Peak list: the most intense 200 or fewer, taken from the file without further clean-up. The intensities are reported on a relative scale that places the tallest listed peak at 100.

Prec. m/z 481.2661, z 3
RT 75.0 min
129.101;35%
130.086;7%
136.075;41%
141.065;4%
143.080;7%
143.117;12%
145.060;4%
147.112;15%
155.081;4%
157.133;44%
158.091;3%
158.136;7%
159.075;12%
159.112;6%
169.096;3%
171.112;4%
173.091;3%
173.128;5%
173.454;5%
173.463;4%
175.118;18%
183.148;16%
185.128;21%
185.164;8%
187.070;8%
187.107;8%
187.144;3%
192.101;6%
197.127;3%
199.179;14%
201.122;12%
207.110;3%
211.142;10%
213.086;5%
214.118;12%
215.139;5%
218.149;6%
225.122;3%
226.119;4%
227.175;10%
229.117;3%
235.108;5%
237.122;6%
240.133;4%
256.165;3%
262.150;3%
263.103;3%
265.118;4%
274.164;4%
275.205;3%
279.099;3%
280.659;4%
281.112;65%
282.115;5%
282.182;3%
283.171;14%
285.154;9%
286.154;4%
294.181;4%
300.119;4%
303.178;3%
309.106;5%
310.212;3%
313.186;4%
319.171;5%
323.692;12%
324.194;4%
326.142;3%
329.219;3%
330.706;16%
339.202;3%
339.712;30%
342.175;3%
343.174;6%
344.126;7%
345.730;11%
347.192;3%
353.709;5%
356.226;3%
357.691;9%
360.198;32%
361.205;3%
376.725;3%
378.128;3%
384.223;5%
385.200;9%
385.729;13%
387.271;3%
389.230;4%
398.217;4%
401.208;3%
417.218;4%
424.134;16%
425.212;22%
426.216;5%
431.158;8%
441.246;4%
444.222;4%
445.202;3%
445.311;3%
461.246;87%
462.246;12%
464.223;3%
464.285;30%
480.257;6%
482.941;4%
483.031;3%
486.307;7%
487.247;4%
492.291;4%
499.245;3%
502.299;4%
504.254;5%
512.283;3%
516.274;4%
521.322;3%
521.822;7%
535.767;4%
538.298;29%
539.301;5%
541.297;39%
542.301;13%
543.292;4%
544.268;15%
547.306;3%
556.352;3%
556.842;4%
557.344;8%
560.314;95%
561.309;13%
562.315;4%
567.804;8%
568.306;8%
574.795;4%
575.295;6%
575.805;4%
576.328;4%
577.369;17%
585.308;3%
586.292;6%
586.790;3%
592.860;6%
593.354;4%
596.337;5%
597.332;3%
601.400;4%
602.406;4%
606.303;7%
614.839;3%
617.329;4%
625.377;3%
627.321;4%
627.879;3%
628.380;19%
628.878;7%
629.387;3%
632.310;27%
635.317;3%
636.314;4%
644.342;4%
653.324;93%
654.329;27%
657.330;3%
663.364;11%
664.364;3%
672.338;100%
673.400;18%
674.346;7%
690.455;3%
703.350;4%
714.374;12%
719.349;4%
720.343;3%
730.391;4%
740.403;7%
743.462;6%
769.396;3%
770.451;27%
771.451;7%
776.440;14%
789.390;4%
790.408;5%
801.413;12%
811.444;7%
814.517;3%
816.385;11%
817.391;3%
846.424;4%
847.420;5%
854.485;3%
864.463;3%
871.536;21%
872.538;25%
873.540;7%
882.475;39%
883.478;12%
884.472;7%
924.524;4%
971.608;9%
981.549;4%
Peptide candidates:
  KLSPDMPLVTGQR: 99%
Molecular formula: C62H108N18O19S; Precursor mass error: +0.4 ppm
Matched peaks:
  158.091 y_1-17
  175.118 y_1
  262.150 b_5-18(2+)
  280.659 y_5(2+)
  286.154 y_2-17
  300.119 int. SPD
  303.178 y_2
  310.212 int. PLV
  329.219 b_3
  343.174 y_3-17
  344.126 int. PDM
  360.198 y_3
  376.725 y_7-18(2+)
  385.200 b_7(2+)
  385.729 y_7(2+)
  431.158 int. SPDM
  444.222 y_4-17
  461.246 y_4
  462.246 y_4 isotope
  541.297 b_5
  542.301 b_5 isotope
  543.292 y_5-17
  560.314 y_5
  561.309 b_11-18(2+)
  596.337 int. PLVTGQ
  644.342 a_6
  672.338 b_6
  673.400 y_6
  769.396 b_7
  770.451 y_7
  771.451 y_7 isotope
  854.485 a_8
  864.463 b_8-18
  882.475 b_8
  883.478 b_8 isotope
  981.549 b_9

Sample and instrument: Conditions of this sample: material: cell lysate; treatment: vehicle (DMSO); time: 4 h. The digesting enzyme was trypsin. MS instrument: Orbitrap Fusion.